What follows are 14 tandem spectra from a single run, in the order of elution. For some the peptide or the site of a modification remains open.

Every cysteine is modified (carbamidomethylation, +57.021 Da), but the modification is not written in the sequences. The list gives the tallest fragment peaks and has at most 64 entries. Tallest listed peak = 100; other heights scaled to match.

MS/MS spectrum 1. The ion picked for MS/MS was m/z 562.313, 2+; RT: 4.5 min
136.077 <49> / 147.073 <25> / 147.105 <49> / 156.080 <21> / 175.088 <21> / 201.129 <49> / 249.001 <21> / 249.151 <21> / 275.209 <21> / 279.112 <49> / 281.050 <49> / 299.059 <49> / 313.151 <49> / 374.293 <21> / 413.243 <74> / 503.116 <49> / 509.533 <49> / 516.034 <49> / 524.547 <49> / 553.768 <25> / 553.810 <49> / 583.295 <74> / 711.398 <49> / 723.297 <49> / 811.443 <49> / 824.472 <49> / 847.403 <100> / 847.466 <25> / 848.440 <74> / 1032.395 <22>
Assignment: IGELKHEAAR, toss-up, 60%
Ion assignments:
136.077 <49> <n/a> / 147.073 <25> <n/a> / 147.105 <49> <n/a> / 156.080 <21> <n/a> / 175.088 <21> <n/a> / 201.129 <49> <n/a> / 249.001 <21> <n/a> / 249.151 <21> <n/a> / 275.209 <21> <n/a> / 279.112 <49> <n/a> / 281.050 <49> <n/a> / 299.059 <49> <n/a> / 313.151 <49> <n/a> / 374.293 <21> <n/a> / 413.243 <74> <b4> / 503.116 <49> <n/a> / 509.533 <49> <n/a> / 516.034 <49> <n/a> / 524.547 <49> <n/a> / 553.768 <25> <n/a> / 553.810 <49> <p-17^2> / 583.295 <74> <y5> / 711.398 <49> <y6> / 723.297 <49> <n/a> / 811.443 <49> <n/a> / 824.472 <49> <y7> / 847.403 <100> <n/a> / 847.466 <25> <n/a> / 848.440 <74> <n/a> / 1032.395 <22> <n/a>

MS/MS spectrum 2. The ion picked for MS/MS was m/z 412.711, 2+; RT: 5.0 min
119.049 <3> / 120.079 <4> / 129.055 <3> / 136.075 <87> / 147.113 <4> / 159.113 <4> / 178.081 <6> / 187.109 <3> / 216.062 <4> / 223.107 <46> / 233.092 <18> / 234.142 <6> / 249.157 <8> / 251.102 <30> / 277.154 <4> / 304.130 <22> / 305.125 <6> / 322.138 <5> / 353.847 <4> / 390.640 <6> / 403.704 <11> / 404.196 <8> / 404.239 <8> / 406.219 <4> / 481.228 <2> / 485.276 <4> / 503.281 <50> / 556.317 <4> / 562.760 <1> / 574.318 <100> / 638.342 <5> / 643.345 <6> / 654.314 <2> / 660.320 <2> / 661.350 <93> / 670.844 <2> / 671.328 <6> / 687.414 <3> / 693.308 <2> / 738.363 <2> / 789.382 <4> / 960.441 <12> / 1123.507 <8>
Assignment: YSAEQVK, likely, 65%
Ion assignments:
119.049 <3> <n/a> / 120.079 <4> <n/a> / 129.055 <3> <n/a> / 136.075 <87> <imm Y> / 147.113 <4> <y1> / 159.113 <4> <n/a> / 178.081 <6> <n/a> / 187.109 <3> <n/a> / 216.062 <4> <n/a> / 223.107 <46> <a2> / 233.092 <18> <b2-18> / 234.142 <6> <n/a> / 249.157 <8> <n/a> / 251.102 <30> <b2> / 277.154 <4> <n/a> / 304.130 <22> <b3-18> / 305.125 <6> <n/a> / 322.138 <5> <b3> / 353.847 <4> <n/a> / 390.640 <6> <n/a> / 403.704 <11> <p-18^2> / 404.196 <8> <p-17^2> / 404.239 <8> <n/a> / 406.219 <4> <n/a> / 481.228 <2> <n/a> / 485.276 <4> <n/a> / 503.281 <50> <y4> / 556.317 <4> <n/a> / 562.760 <1> <n/a> / 574.318 <100> <y5> / 638.342 <5> <n/a> / 643.345 <6> <y6-18> / 654.314 <2> <n/a> / 660.320 <2> <n/a> / 661.350 <93> <y6> / 670.844 <2> <n/a> / 671.328 <6> <n/a> / 687.414 <3> <n/a> / 693.308 <2> <n/a> / 738.363 <2> <n/a> / 789.382 <4> <n/a> / 960.441 <12> <n/a> / 1123.507 <8> <n/a>

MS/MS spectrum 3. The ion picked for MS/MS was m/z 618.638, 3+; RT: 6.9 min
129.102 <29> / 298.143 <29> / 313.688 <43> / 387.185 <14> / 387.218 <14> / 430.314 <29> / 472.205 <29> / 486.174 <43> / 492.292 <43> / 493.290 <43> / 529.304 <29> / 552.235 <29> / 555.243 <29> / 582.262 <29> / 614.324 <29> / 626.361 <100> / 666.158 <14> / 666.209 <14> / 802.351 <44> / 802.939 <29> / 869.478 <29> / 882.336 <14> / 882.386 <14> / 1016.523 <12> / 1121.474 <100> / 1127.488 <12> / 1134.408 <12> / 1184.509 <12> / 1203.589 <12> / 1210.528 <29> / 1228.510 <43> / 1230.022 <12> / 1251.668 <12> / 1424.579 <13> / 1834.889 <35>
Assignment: TPVSEHTSSGSGTPVTPGR, toss-up, 60%
Ion assignments:
129.102 <29> <n/a> / 298.143 <29> <n/a> / 313.688 <43> <y6^2> / 387.185 <14> <n/a> / 387.218 <14> <n/a> / 430.314 <29> <n/a> / 472.205 <29> <n/a> / 486.174 <43> <n/a> / 492.292 <43> <n/a> / 493.290 <43> <n/a> / 529.304 <29> <y5> / 552.235 <29> <n/a> / 555.243 <29> <b12-18^2> / 582.262 <29> <n/a> / 614.324 <29> <n/a> / 626.361 <100> <y6> / 666.158 <14> <n/a> / 666.209 <14> <n/a> / 802.351 <44> <n/a> / 802.939 <29> <n/a> / 869.478 <29> <n/a> / 882.336 <14> <n/a> / 882.386 <14> <n/a> / 1016.523 <12> <n/a> / 1121.474 <100> <n/a> / 1127.488 <12> <b12> / 1134.408 <12> <n/a> / 1184.509 <12> <n/a> / 1203.589 <12> <y13> / 1210.528 <29> <b13-18> / 1228.510 <43> <n/a> / 1230.022 <12> <n/a> / 1251.668 <12> <n/a> / 1424.579 <13> <n/a> / 1834.889 <35> <n/a>

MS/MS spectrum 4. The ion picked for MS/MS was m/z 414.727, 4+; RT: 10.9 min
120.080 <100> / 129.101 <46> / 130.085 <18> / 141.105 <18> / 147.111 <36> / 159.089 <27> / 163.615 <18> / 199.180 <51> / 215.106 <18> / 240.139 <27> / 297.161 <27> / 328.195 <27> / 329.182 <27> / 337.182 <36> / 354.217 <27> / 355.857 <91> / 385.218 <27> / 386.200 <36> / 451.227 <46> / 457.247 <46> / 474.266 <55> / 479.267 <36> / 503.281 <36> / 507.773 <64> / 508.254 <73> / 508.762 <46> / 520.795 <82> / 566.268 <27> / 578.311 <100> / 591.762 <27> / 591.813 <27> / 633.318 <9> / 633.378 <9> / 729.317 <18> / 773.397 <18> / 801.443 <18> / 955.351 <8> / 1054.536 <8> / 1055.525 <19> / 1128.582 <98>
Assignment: no confident match

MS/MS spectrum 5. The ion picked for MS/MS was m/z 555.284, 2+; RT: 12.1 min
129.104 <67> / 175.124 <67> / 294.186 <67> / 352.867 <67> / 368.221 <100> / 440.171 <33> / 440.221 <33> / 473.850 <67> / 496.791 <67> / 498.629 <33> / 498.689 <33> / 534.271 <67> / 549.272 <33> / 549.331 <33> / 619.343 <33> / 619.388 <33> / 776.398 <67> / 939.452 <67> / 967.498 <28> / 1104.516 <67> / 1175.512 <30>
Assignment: none found

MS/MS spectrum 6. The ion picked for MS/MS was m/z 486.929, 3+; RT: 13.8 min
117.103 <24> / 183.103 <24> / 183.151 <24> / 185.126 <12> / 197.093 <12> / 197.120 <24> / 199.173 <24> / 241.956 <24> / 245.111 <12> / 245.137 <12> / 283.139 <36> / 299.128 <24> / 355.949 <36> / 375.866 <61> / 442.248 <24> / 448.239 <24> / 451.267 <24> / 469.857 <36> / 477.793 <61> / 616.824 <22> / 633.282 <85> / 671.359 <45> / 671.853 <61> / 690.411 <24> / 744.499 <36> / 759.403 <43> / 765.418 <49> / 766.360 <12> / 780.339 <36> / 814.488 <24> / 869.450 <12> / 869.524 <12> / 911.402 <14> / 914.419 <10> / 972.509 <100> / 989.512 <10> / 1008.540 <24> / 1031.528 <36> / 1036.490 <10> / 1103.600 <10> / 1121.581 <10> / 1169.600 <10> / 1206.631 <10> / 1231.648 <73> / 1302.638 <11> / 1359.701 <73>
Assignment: VQSIHESNLIYR, toss-up, 50%
Ion assignments:
117.103 <24> <n/a> / 183.103 <24> <n/a> / 183.151 <24> <n/a> / 185.126 <12> <n/a> / 197.093 <12> <n/a> / 197.120 <24> <n/a> / 199.173 <24> <n/a> / 241.956 <24> <n/a> / 245.111 <12> <n/a> / 245.137 <12> <n/a> / 283.139 <36> <n/a> / 299.128 <24> <n/a> / 355.949 <36> <n/a> / 375.866 <61> <n/a> / 442.248 <24> <n/a> / 448.239 <24> <n/a> / 451.267 <24> <y3> / 469.857 <36> <n/a> / 477.793 <61> <n/a> / 616.824 <22> <n/a> / 633.282 <85> <n/a> / 671.359 <45> <y11-18^2> / 671.853 <61> <n/a> / 690.411 <24> <n/a> / 744.499 <36> <n/a> / 759.403 <43> <n/a> / 765.418 <49> <y6> / 766.360 <12> <n/a> / 780.339 <36> <n/a> / 814.488 <24> <n/a> / 869.450 <12> <n/a> / 869.524 <12> <n/a> / 911.402 <14> <n/a> / 914.419 <10> <n/a> / 972.509 <100> <n/a> / 989.512 <10> <n/a> / 1008.540 <24> <n/a> / 1031.528 <36> <y8> / 1036.490 <10> <n/a> / 1103.600 <10> <b10-18> / 1121.581 <10> <b10> / 1169.600 <10> <n/a> / 1206.631 <10> <n/a> / 1231.648 <73> <y10> / 1302.638 <11> <n/a> / 1359.701 <73> <y11>

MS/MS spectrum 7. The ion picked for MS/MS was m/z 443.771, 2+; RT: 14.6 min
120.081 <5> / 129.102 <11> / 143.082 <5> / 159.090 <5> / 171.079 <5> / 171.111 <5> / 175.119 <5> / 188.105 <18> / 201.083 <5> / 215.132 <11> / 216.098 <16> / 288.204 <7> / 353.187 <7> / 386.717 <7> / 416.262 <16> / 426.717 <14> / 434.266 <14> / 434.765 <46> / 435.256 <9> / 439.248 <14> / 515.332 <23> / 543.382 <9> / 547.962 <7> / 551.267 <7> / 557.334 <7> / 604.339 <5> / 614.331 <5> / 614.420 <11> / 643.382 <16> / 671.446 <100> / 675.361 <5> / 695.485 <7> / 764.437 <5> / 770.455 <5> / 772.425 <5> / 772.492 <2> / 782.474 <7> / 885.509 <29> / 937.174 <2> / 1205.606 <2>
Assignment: NTGALVALK, likely, 75%
Ion assignments:
120.081 <5> <n/a> / 129.102 <11> <y1-18> / 143.082 <5> <n/a> / 159.090 <5> <n/a> / 171.079 <5> <n/a> / 171.111 <5> <VA internal> / 175.119 <5> <n/a> / 188.105 <18> <a2> / 201.083 <5> <n/a> / 215.132 <11> <n/a> / 216.098 <16> <b2> / 288.204 <7> <n/a> / 353.187 <7> <n/a> / 386.717 <7> <n/a> / 416.262 <16> <n/a> / 426.717 <14> <n/a> / 434.266 <14> <n/a> / 434.765 <46> <p-18^2> / 435.256 <9> <p-17^2> / 439.248 <14> <n/a> / 515.332 <23> <n/a> / 543.382 <9> <y5> / 547.962 <7> <n/a> / 551.267 <7> <n/a> / 557.334 <7> <n/a> / 604.339 <5> <n/a> / 614.331 <5> <n/a> / 614.420 <11> <y6> / 643.382 <16> <n/a> / 671.446 <100> <y7> / 675.361 <5> <n/a> / 695.485 <7> <n/a> / 764.437 <5> <n/a> / 770.455 <5> <n/a> / 772.425 <5> <n/a> / 772.492 <2> <y8> / 782.474 <7> <n/a> / 885.509 <29> <n/a> / 937.174 <2> <n/a> / 1205.606 <2> <n/a>

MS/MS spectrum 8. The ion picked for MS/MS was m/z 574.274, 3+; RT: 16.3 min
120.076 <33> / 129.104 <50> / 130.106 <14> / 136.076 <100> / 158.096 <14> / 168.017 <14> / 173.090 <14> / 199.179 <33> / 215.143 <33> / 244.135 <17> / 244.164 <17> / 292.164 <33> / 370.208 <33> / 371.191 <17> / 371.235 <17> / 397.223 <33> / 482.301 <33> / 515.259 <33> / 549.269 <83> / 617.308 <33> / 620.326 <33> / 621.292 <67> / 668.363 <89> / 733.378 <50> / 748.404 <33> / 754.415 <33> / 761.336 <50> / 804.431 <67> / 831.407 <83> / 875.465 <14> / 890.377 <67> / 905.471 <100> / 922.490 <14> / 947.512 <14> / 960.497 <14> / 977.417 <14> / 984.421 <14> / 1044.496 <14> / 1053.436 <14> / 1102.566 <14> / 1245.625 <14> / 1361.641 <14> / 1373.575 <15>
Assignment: KYPEENEYSSYLAK, likely, 80%
Ion assignments:
120.076 <33> <n/a> / 129.104 <50> <n/a> / 130.106 <14> <n/a> / 136.076 <100> <imm Y> / 158.096 <14> <n/a> / 168.017 <14> <n/a> / 173.090 <14> <n/a> / 199.179 <33> <n/a> / 215.143 <33> <n/a> / 244.135 <17> <n/a> / 244.164 <17> <n/a> / 292.164 <33> <b2> / 370.208 <33> <n/a> / 371.191 <17> <n/a> / 371.235 <17> <n/a> / 397.223 <33> <n/a> / 482.301 <33> <n/a> / 515.259 <33> <n/a> / 549.269 <83> <n/a> / 617.308 <33> <n/a> / 620.326 <33> <n/a> / 621.292 <67> <n/a> / 668.363 <89> <n/a> / 733.378 <50> <n/a> / 748.404 <33> <n/a> / 754.415 <33> <n/a> / 761.336 <50> <b6> / 804.431 <67> <n/a> / 831.407 <83> <y7> / 875.465 <14> <n/a> / 890.377 <67> <b7> / 905.471 <100> <n/a> / 922.490 <14> <n/a> / 947.512 <14> <n/a> / 960.497 <14> <n/a> / 977.417 <14> <n/a> / 984.421 <14> <n/a> / 1044.496 <14> <n/a> / 1053.436 <14> <b8> / 1102.566 <14> <n/a> / 1245.625 <14> <n/a> / 1361.641 <14> <n/a> / 1373.575 <15> <n/a>

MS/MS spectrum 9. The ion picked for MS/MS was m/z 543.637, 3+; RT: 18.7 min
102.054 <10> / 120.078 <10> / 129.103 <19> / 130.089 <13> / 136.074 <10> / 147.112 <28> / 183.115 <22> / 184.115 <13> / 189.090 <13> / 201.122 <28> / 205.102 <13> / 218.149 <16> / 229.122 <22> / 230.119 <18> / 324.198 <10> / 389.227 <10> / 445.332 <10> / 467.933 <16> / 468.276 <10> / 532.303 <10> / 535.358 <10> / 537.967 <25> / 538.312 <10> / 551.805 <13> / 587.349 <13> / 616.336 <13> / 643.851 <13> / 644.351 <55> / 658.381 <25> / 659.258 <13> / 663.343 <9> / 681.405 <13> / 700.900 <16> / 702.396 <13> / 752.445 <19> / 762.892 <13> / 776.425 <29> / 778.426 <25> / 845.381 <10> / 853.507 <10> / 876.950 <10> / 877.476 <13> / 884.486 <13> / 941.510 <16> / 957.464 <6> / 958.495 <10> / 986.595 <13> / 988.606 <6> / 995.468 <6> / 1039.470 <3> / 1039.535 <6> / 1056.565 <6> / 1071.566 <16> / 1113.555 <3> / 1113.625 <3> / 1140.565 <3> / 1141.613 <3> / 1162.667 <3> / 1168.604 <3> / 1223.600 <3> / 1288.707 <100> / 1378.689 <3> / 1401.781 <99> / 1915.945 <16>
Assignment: no peptide assigned

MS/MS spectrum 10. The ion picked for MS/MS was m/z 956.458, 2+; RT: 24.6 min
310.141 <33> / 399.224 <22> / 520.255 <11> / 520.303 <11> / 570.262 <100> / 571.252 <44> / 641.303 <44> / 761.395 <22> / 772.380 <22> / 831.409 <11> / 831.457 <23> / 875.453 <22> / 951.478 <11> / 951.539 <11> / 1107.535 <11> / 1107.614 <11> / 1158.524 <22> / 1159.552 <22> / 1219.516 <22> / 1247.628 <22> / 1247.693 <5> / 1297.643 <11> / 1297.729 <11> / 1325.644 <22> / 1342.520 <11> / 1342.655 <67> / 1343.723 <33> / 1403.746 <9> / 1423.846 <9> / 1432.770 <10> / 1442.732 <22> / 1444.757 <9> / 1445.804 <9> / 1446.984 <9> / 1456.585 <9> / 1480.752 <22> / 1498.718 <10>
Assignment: KLNEWTEEQIAPYYQ, likely, 70%
Ion assignments:
310.141 <33> <y2> / 399.224 <22> <n/a> / 520.255 <11> <n/a> / 520.303 <11> <n/a> / 570.262 <100> <y4> / 571.252 <44> <b9-17^2> / 641.303 <44> <y5> / 761.395 <22> <n/a> / 772.380 <22> <n/a> / 831.409 <11> <n/a> / 831.457 <23> <n/a> / 875.453 <22> <n/a> / 951.478 <11> <n/a> / 951.539 <11> <n/a> / 1107.535 <11> <n/a> / 1107.614 <11> <n/a> / 1158.524 <22> <b9> / 1159.552 <22> <n/a> / 1219.516 <22> <n/a> / 1247.628 <22> <n/a> / 1247.693 <5> <n/a> / 1297.643 <11> <n/a> / 1297.729 <11> <n/a> / 1325.644 <22> <b11-17> / 1342.520 <11> <n/a> / 1342.655 <67> <b11> / 1343.723 <33> <n/a> / 1403.746 <9> <n/a> / 1423.846 <9> <n/a> / 1432.770 <10> <n/a> / 1442.732 <22> <n/a> / 1444.757 <9> <n/a> / 1445.804 <9> <n/a> / 1446.984 <9> <n/a> / 1456.585 <9> <n/a> / 1480.752 <22> <n/a> / 1498.718 <10> <n/a>

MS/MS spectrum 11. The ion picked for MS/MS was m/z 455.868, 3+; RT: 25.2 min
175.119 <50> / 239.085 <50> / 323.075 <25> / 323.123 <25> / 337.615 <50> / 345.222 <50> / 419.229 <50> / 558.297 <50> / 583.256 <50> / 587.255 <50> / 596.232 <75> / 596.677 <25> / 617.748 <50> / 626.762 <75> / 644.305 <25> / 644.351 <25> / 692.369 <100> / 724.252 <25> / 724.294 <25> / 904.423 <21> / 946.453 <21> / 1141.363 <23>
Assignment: unknown

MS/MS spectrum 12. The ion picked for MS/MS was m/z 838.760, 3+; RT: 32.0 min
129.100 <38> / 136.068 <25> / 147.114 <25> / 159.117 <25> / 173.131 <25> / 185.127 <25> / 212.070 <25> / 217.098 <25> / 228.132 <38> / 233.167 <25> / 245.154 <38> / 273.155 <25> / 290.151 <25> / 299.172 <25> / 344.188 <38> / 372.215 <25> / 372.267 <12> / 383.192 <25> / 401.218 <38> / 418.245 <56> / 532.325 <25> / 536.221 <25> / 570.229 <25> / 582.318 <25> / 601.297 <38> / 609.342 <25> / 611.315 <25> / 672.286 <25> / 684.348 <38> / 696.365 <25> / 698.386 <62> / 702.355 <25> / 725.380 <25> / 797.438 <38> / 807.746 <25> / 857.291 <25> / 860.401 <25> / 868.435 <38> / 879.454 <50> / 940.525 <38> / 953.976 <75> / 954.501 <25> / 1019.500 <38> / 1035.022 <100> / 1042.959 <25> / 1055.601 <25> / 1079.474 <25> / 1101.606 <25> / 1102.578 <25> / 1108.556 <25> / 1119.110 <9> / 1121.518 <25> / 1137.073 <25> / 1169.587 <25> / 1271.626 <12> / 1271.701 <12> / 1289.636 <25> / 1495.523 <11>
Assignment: AGIGFPTGLSLNEIAAHYTPNAGDK, very likely, 90%
Elemental formula: C112H172N30O36
Calculated mass: 2513.2551 Da
Explained intensity: 15%
Ion assignments:
129.100 <38> <n/a> / 136.068 <25> <n/a> / 147.114 <25> <y1> / 159.117 <25> <n/a> / 173.131 <25> <n/a> / 185.127 <25> <n/a> / 212.070 <25> <n/a> / 217.098 <25> <n/a> / 228.132 <38> <n/a> / 233.167 <25> <n/a> / 245.154 <38> <n/a> / 273.155 <25> <n/a> / 290.151 <25> <n/a> / 299.172 <25> <b4> / 344.188 <38> <n/a> / 372.215 <25> <n/a> / 372.267 <12> <n/a> / 383.192 <25> <n/a> / 401.218 <38> <n/a> / 418.245 <56> <n/a> / 532.325 <25> <n/a> / 536.221 <25> <n/a> / 570.229 <25> <n/a> / 582.318 <25> <n/a> / 601.297 <38> <y6> / 609.342 <25> <n/a> / 611.315 <25> <n/a> / 672.286 <25> <n/a> / 684.348 <38> <n/a> / 696.365 <25> <n/a> / 698.386 <62> <n/a> / 702.355 <25> <y7> / 725.380 <25> <n/a> / 797.438 <38> <n/a> / 807.746 <25> <n/a> / 857.291 <25> <n/a> / 860.401 <25> <n/a> / 868.435 <38> <n/a> / 879.454 <50> <n/a> / 940.525 <38> <n/a> / 953.976 <75> <n/a> / 954.501 <25> <n/a> / 1019.500 <38> <n/a> / 1035.022 <100> <y20^2> / 1042.959 <25> <n/a> / 1055.601 <25> <n/a> / 1079.474 <25> <n/a> / 1101.606 <25> <n/a> / 1102.578 <25> <n/a> / 1108.556 <25> <y21^2> / 1119.110 <9> <n/a> / 1121.518 <25> <n/a> / 1137.073 <25> <y22^2> / 1169.587 <25> <n/a> / 1271.626 <12> <n/a> / 1271.701 <12> <n/a> / 1289.636 <25> <n/a> / 1495.523 <11> <n/a>

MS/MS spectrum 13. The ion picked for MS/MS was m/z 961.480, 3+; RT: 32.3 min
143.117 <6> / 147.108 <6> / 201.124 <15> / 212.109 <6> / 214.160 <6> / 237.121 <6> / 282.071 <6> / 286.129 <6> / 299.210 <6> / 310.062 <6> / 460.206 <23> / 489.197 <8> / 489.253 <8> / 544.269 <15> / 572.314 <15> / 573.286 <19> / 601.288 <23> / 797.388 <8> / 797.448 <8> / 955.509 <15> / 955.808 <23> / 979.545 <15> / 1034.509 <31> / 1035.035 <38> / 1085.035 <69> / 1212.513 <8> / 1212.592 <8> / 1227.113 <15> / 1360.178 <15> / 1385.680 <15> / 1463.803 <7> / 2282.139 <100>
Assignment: ISDDGIITSLYDNVNDREIIDSSVTK, toss-up, 60%
Ion assignments:
143.117 <6> <n/a> / 147.108 <6> <n/a> / 201.124 <15> <b2> / 212.109 <6> <n/a> / 214.160 <6> <n/a> / 237.121 <6> <n/a> / 282.071 <6> <n/a> / 286.129 <6> <n/a> / 299.210 <6> <n/a> / 310.062 <6> <n/a> / 460.206 <23> <n/a> / 489.197 <8> <n/a> / 489.253 <8> <n/a> / 544.269 <15> <n/a> / 572.314 <15> <n/a> / 573.286 <19> <a6> / 601.288 <23> <b6> / 797.388 <8> <b8-18> / 797.448 <8> <n/a> / 955.509 <15> <n/a> / 955.808 <23> <p-17^3> / 979.545 <15> <n/a> / 1034.509 <31> <y18^2> / 1035.035 <38> <n/a> / 1085.035 <69> <y19^2> / 1212.513 <8> <n/a> / 1212.592 <8> <n/a> / 1227.113 <15> <n/a> / 1360.178 <15> <n/a> / 1385.680 <15> <n/a> / 1463.803 <7> <n/a> / 2282.139 <100> <y20>

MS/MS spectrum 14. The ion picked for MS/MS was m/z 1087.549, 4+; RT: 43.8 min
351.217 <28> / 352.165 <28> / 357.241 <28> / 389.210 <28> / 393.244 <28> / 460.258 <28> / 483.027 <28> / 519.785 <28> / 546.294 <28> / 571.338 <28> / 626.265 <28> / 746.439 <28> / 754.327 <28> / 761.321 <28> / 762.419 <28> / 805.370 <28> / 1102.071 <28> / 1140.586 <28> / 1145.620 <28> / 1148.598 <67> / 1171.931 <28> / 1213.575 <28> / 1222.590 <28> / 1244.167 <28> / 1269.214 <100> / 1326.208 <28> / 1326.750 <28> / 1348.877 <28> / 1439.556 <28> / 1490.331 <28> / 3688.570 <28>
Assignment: unassigned

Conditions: Experimental condition: organism: Schwanniomyces etchellsii; strain: CECT 11406; material: yeast cells. The protease here was trypsin. Measured on TripleTOF 6600+.